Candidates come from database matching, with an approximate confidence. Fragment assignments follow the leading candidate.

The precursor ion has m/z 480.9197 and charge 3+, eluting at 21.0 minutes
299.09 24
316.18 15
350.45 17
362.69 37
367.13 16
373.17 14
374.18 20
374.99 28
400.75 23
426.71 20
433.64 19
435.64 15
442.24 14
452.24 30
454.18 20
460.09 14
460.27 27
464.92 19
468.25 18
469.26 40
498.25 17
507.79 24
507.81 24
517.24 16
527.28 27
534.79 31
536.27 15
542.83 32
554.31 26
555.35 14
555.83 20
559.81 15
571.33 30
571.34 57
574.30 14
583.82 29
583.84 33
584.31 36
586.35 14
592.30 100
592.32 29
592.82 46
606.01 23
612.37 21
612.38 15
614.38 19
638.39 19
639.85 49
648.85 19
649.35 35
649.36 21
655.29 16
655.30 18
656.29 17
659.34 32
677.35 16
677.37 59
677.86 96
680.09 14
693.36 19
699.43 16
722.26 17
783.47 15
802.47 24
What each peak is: 592.30 = y9²⁺, 639.85 = y10-H2O²⁺, 534.79 = y8²⁺, 571.33 = y4, 460.27 = y7-H2O²⁺, 554.31 = y4-NH3, 400.75 = y6²⁺, 426.71 = b8-H2O²⁺, 648.85 = y10²⁺, 677.35 = y11²⁺, 699.43 = y5, 783.47 = y6-NH3, 373.17 = b4
Peptide: SGLDMHTKPWIR
Conf.: near certain, 99%
Theoretical neutral mass: 1439.7344 Da | Precursor error: +2.0 ppm | Bond coverage: 7 of 11 | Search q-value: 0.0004 | Species: Mus musculus | Neutral mass: 1439.737 Da | Residues the ladder does not order: M5-H6, P9-R12

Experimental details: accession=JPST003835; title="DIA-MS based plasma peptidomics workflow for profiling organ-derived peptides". Source organism: Mus musculus. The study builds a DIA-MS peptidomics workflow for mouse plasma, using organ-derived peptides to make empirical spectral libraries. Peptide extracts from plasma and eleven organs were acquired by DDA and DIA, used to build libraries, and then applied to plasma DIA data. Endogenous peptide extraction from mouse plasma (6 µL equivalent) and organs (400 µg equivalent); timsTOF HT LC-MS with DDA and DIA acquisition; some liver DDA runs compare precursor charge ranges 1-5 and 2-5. The sample: material: liver; extract: endogenous peptide extract. Measurement was carried out with no protease digestion. Acquired on timsTOF HT.